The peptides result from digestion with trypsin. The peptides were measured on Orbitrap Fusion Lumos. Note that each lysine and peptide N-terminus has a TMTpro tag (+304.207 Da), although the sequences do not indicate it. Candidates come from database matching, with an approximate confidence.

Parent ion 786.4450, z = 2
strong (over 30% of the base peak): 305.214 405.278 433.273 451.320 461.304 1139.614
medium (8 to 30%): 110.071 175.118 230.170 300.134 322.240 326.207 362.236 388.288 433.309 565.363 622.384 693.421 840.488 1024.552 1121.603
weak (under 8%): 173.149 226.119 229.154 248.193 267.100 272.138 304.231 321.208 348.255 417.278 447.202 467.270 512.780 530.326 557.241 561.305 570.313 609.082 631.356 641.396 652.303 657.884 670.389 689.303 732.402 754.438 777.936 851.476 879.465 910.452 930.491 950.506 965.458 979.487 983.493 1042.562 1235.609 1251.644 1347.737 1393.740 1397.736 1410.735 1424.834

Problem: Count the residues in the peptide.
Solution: Peptide length = 8 residues.

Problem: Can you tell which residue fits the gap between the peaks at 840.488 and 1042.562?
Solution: Gap 202.074: tryptophan (W) with oxidation, residue mass 202.074.

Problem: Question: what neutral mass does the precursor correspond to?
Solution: 1570.875 Da, obtained as 2 × (m/z − 1.00728).

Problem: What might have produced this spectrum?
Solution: QPW(ox)FAGNK
Confidence: probable

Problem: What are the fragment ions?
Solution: [(272.14, "internal PW(ox)-CO"), (300.13, "internal PW(ox)"), (305.21, "tag ion"), (405.28, "a(1)"), (433.27, "b(1)"), (433.31, "y(1)-H2O"), (447.20, "internal PW(ox)F"), (451.32, "y(1)"), (530.33, "b(2)"), (565.36, "y(2)"), (570.31, "y(7) 2+"), (622.38, "y(3)"), (689.30, "internal PW(ox)FAGN"), (693.42, "y(4)"), (732.40, "b(3)"), (777.94, "precursor-NH3 2+"), (840.49, "y(5)"), (851.48, "a(4)"), (879.47, "b(4)"), (950.51, "b(5)"), (1042.56, "y(6)"), (1139.61, "y(7)")]

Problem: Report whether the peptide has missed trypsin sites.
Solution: No missed sites.

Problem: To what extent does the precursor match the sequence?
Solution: A theoretical m/z of 786.4449 puts the error at +0.1 ppm.

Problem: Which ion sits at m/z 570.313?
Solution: m/z 570.313 = y(7) 2+; the last 7 residues (PWFAGNK), charge 2+.

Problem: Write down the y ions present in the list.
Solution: y1, y2, y3, y4, y5, y6 and y7.